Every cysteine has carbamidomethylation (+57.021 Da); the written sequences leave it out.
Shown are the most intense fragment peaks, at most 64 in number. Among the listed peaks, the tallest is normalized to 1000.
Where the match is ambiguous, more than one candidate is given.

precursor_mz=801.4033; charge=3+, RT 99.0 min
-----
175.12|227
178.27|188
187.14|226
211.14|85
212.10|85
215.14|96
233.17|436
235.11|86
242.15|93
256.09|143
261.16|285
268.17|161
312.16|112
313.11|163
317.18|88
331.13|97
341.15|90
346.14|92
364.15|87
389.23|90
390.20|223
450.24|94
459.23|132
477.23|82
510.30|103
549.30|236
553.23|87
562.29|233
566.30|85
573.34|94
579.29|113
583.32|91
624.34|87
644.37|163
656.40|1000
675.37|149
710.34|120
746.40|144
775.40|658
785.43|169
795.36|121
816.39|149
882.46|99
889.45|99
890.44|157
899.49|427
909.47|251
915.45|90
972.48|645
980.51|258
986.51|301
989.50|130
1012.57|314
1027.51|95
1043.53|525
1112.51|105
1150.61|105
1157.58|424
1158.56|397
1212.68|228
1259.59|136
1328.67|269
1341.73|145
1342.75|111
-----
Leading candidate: QFLLGPNSMSGNLGPNMALTSPR (90%)
Modifications: none
Formula: C103H168N30O32S2
Calculated mass: 2401.1882 Da
Matched intensity: 11%
Cleavages seen: 6 of 22
Source protein: Mitochondrial import receptor subunit TOM22 homolog (g.9439, A0A1B6F4I6)
Assigned peaks: 1043.53: y10, 986.51: y9, 175.12: y1, 644.37: y6, 889.45: y8, 573.34: y5
Probably co-isolated: LFESLINEPGLLEK [z=2] - 261.16: b2, 390.20: b3, 477.23: b4, 656.40: y6, 899.49: y8, 1012.57: y9, 1212.68: y11, 1341.73: y12

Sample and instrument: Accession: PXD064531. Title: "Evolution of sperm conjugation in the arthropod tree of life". Sample conditions: organism: Cuerna striata; material: spermatostyles (pooled from several males); extract: SDS-PAGE gel slice, in-gel tryptic digest; fraction: gel slice 2. For digestion, trypsin was used. Spectra from Orbitrap Fusion Lumos.